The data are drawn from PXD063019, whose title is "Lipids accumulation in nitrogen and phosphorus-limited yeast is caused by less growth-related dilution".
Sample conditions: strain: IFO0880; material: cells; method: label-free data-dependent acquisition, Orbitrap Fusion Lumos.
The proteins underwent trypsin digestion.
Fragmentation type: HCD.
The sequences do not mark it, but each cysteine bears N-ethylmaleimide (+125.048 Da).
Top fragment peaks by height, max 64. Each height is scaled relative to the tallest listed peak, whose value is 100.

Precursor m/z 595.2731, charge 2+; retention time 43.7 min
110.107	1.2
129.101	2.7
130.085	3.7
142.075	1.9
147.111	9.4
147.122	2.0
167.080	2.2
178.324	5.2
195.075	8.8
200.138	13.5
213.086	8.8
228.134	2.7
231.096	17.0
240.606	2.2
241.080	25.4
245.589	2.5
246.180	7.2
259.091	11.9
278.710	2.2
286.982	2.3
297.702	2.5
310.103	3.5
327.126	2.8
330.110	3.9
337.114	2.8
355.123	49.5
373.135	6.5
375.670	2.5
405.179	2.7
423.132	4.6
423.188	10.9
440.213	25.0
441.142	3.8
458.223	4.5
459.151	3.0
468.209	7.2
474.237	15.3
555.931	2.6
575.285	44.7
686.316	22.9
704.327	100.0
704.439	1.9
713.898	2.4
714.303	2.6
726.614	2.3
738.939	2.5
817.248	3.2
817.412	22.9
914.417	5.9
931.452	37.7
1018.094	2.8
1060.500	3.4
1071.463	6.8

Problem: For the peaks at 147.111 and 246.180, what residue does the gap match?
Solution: Gap: 99.069 | Match: valine (V) | Residue mass: 99.068

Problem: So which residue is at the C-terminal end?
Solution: Lysine [K].

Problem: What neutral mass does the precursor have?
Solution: In daltons, 1188.532, from (m/z − 1.00728) × 2.

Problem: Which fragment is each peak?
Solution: 147.111 is y1, 246.180 is y2, 474.237 is y3, 575.285 is y4, 704.327 is y5, 817.412 is y6, 931.452 is y7, 1060.500 is y8, 259.091 is b2, 373.135 is b3, 129.101 is y1-H2O, 130.085 is y1-NH3, 686.316 is y5-H2O, 241.080 is b2-H2O, 355.123 is b3-H2O, 468.209 is b4-H2O, 231.096 is a2, 200.138 is internal-NI-CO, 228.134 is internal-NI, 330.110 is internal-TC, 441.142 is internal-ETC-H2O, 458.223 is internal-NIET, 459.151 is internal-ETC

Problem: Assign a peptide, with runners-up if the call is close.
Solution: EENIETCVK
Match confidence: very strong, 99%
Also possible: nothing close

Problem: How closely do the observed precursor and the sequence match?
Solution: Expected m/z 595.2739; deviation -1.4 ppm.

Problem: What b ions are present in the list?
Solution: b2 and b3.

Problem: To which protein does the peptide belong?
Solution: fructose-bisphosphate aldolase (FGENESH: predicted gene_7.294, A0A0K3CGG0, Rhodotorula toruloides), residues 497 to 505; the same sequence is also encoded elsewhere (other genes: 2).

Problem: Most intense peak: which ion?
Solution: m/z 704.327 is labelled y5, which refers to the last 5 residues (ETCVK), charge 1+.